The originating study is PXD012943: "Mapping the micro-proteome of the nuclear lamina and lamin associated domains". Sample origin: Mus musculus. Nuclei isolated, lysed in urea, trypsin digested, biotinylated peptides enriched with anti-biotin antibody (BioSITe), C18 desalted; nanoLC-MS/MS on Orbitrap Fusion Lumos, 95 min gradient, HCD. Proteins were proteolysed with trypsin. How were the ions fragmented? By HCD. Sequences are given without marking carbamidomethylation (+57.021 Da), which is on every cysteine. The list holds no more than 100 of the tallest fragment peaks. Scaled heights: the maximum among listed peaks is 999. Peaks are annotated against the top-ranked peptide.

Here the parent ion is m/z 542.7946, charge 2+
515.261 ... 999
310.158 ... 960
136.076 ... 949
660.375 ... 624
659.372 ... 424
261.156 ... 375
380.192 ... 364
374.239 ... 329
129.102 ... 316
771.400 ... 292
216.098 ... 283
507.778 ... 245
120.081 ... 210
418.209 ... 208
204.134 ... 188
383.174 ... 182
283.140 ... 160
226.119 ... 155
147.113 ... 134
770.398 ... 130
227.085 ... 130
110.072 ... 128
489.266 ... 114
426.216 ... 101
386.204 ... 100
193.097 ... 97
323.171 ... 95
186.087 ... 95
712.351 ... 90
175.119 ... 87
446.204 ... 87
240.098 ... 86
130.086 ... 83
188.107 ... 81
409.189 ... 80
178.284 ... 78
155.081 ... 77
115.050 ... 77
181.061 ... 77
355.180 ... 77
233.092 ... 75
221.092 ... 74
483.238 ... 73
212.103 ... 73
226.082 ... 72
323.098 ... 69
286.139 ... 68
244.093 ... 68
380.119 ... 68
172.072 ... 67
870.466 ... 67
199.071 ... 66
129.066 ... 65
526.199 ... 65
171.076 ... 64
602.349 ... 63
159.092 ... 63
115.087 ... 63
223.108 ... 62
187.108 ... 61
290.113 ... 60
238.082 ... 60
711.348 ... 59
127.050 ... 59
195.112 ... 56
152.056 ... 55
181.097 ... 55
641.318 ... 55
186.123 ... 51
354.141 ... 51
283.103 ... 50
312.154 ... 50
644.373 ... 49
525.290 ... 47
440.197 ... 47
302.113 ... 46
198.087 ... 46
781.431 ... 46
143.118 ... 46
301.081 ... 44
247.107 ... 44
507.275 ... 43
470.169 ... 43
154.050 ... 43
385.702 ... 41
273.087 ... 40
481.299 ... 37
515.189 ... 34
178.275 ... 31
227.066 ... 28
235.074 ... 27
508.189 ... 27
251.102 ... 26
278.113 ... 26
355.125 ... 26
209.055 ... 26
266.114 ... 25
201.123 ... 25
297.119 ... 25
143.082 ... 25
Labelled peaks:
mz,ion
659.372,y7
261.156,y3
374.239,y4
129.102,y1-H2O
204.134,y2
147.113,y1
489.266,y5
426.216,b2
130.086,y1-NH3
409.189,b2-NH3
483.238,b3
602.349,y6
187.108,y2-NH3
711.348,b5
186.123,y2-H2O
507.275,y8²⁺
Match: AK[Biotin]GLDLGGK - 90%
Modified residues: biotinylation on K2
Elemental formula: C47H81N13O14S
Theoretical neutral mass: 1083.5747 Da
Precursor mass error: -0.0 ppm
Matched intensity: 20%
Bond coverage: 8 of 8
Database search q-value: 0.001
Protein: AHNAK nucleoprotein (Ahnak, E9Q616)
Location: 264-272
Protein's organism: Mus musculus
Measured neutral mass: 1083.575 Da
Residues the ladder does not order: none